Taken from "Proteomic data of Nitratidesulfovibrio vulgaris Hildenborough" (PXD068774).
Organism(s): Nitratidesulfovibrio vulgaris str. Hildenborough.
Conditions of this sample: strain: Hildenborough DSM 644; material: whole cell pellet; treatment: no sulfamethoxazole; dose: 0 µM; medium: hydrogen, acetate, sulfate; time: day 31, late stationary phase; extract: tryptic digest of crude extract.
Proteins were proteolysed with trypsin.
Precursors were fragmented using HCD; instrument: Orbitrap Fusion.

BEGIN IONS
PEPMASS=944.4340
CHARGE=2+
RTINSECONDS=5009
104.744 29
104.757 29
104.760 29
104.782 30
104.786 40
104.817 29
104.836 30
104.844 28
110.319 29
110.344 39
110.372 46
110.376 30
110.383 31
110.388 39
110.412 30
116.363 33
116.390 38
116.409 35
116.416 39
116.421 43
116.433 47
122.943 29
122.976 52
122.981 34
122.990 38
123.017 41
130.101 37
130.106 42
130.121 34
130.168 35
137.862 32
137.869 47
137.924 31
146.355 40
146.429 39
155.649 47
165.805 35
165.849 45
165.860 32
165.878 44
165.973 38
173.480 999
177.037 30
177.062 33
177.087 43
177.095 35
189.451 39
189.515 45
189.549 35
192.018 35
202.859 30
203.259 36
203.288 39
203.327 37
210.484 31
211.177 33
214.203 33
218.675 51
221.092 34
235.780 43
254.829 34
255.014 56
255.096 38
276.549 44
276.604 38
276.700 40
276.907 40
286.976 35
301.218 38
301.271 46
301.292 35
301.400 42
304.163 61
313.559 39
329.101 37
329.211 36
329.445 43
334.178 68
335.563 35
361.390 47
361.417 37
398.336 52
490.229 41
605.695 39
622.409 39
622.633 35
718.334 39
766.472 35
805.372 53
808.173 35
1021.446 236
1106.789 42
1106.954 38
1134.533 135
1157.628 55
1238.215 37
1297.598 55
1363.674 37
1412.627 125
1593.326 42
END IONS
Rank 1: YGIAADYLTDSLDADER (confidence 99%)
Modified residues: none
Error: +0.0 ppm
Intensity explained: 16%
Source protein: Transporter, CorA family (DVU_2584, Q728L9)
Organism: Nitratidesulfovibrio vulgaris
Measured neutral mass: 1886.853 Da
Order taken from the database: Y1-G2, T9-D10, L12-D13, A14-D15, E16-R17
Interpreted peaks: {"b_2": 221.092, "y_2": 304.163, "b_3": 334.178, "y_4": 490.229, "y_6": 718.334, "y_7": 805.372, "y_9": 1021.446, "y_10": 1134.533, "y_11": 1297.598, "y_12": 1412.627}